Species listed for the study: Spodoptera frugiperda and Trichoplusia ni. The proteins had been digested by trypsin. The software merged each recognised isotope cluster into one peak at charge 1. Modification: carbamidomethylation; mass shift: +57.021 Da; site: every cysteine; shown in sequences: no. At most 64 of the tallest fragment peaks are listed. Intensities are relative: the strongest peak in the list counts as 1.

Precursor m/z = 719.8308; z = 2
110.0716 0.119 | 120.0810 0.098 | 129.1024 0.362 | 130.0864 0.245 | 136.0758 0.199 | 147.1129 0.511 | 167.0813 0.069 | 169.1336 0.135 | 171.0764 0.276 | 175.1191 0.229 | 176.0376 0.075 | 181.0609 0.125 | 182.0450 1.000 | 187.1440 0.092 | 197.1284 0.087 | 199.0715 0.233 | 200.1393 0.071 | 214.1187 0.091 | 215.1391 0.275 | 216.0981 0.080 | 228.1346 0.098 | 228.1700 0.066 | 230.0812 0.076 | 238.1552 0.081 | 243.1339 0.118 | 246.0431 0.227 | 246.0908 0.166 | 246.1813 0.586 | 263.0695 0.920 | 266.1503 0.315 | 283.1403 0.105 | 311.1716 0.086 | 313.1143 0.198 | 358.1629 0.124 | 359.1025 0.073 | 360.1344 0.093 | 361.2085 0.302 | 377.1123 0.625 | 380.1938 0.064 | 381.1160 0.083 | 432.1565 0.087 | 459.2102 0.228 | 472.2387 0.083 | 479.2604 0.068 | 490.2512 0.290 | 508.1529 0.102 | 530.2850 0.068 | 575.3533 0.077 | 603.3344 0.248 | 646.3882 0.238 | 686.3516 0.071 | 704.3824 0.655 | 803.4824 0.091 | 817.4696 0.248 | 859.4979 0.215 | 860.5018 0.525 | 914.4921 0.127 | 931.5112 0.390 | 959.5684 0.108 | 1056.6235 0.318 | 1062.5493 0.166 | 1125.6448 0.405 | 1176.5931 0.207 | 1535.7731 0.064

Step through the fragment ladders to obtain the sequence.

The precursor is at m/z 719.8308, its charge is 2+, and its neutral mass is 1437.647 Da.

y fragments, read from the C-terminus, starting with one water and one proton (19.018):
y1 147.1129: +128.0951 = K
y2 246.1813: +99.0684 = V
y3 361.2085: +115.0272 = D
y4 490.2512: +129.0427 = E
y5 603.3344: +113.0832 = L/I
y6 704.3824: +101.0480 = T
y7 817.4696: +113.0872 = L/I
y8 931.5112: +114.0416 = N
y9 1062.5493: +131.0381 = M
y10 1176.5931: +114.0438 = N
Intact peptide (MH+) less the final y ion: 262.06 = perhaps D + M(+15.99), or M + M (order unknown)

From the N-terminus, the b series, with one proton (1.007) as its origin:
b2 263.0695: +262.0622 = perhaps D + M(+15.99), or M + M (order unknown)
b3 377.1123: +114.0428 = N
b4 508.1529: +131.0406 = M

These steps get as far as <gap 262.0622>NMNLTLEDVK, leaving the gaps open. L is written for L/I.

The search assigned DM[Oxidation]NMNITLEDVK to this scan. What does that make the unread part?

262.0622 Da is DM[Oxidation], whose residues add up to 262.062.
Calculated mass 1437.648 Da; observed 1437.647 Da.

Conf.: confident
Peak identities:
- 129.1024: y1-H2O
- 130.0864: y1-NH3
- 147.1129: y1
- 187.1440: internal IT-CO
- 197.1284: internal IT-H2O
- 199.0715: b2-CH4SO
- 200.1393: internal NI-CO
- 215.1391: internal IT
- 228.1346: internal NI
- 228.1700: y2-H2O
- 243.1339: internal LE
- 246.0908: internal NM
- 246.1813: y2
- 263.0695: b2
- 313.1143: b3-CH4SO
- 358.1629: internal LED
- 359.1025: b3-H2O
- 360.1344: internal NMN
- 361.2085: y3
- 377.1123: b3
- 459.2102: internal TLED
- 472.2387: y4-H2O
- 490.2512: y4
- 508.1529: b4
- 603.3344: y5
- 704.3824: y6
- 817.4696: y7
- 931.5112: y8
- 1062.5493: y9
- 1176.5931: y10